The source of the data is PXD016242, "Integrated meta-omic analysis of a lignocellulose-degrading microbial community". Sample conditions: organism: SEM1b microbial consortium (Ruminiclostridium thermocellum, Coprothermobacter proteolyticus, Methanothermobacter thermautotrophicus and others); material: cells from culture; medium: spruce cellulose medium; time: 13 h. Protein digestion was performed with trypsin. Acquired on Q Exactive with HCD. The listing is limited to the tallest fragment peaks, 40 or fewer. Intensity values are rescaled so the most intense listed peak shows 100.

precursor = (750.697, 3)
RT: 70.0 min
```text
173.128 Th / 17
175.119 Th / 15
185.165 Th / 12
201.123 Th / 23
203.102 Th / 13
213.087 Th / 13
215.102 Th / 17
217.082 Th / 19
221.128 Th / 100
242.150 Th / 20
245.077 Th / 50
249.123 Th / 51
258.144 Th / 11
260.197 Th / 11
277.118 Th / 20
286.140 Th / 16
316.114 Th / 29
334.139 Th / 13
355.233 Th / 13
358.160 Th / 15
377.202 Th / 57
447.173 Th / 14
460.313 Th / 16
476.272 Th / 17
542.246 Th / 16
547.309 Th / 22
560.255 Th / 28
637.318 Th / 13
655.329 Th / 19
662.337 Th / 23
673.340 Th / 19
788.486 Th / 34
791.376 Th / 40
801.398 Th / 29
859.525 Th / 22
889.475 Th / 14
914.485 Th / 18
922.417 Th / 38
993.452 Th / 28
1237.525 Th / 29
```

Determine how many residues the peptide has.
Residue count: 20.

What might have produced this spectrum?
TTDELLQIVDEAMEDAVTEK (prob. 99%)

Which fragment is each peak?
377.202 [y3+], 476.272 [y4+], 547.309 [y5+], 662.337 [y6+], 791.376 [y7+], 922.417 [y8+], 993.452 [y9+], 1237.525 [y11+], 203.102 [b2+], 447.173 [b4+], 560.255 [b5+], 673.340 [b6+], 801.398 [b7+], 914.485 [b8+], 258.144 [y2-H2O+], 542.246 [b5-H2O+], 655.329 [b6-H2O+], 173.128 [VT-CO internal], 201.123 [VT internal], 215.102 [VD internal], 217.082 [TD internal], 242.150 [LQ internal], 245.077 [DE internal], 286.140 [DAV internal], 316.114 [DEA internal], 355.233 [LLQ internal], 358.160 [DEL internal]

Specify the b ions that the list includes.
b2, b4, b5, b6, b7 and b8.

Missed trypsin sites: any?
None present.

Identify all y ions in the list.
y3, y4, y5, y6, y7, y8, y9 and y11.

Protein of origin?
Aspartokinase (DNK57_07100, A0A842YNK9, Methanothermobacter thermautotrophicus), residues 46 to 65; the same sequence is also encoded elsewhere (other genes: 1).